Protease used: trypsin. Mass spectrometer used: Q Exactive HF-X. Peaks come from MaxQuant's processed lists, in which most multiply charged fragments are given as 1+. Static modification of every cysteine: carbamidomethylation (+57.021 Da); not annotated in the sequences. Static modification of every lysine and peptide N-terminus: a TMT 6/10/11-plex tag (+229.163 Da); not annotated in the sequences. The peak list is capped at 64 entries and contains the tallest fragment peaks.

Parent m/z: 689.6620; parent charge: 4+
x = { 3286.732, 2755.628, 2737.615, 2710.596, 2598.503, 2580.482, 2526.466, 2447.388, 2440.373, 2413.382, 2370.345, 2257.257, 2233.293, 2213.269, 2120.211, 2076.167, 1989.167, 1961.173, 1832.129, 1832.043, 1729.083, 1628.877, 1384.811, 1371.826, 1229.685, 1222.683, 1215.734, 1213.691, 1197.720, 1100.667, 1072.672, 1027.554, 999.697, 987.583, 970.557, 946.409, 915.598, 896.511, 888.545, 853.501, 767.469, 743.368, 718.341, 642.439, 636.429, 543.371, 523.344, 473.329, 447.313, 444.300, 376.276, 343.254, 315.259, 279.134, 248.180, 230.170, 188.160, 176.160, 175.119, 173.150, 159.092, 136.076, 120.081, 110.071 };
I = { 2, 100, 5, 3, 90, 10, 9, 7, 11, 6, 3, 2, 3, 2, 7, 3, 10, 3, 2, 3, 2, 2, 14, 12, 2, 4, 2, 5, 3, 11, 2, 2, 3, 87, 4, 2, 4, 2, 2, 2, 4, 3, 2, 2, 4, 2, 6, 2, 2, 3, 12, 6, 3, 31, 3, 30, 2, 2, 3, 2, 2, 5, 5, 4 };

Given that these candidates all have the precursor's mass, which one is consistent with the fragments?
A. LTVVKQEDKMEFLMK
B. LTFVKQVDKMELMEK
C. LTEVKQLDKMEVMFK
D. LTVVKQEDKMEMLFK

Best fit: D

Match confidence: high
Assignments: 2755.628 = precursor | 230.170 = tag ion | 1384.811 = y(7) | 376.276 = y(1) | 1371.826 = b(8) | 1989.167 = b(11) | 2120.211 = b(12) | 523.344 = y(2) | 343.254 = b(1) | 2413.382 = y(14) | 120.081 = Imm-F | 767.469 = y(4) | 636.429 = y(3) | 315.259 = a(1) | 2233.293 = b(13) | 444.300 = b(2) | 1961.173 = a(11) | 999.697 = b(5) | 543.371 = b(3) | 1729.083 = b(9) | 1027.554 = y(6) | 896.511 = y(5) | 642.439 = b(4) | 2213.269 = y(12) | 1628.877 = y(9)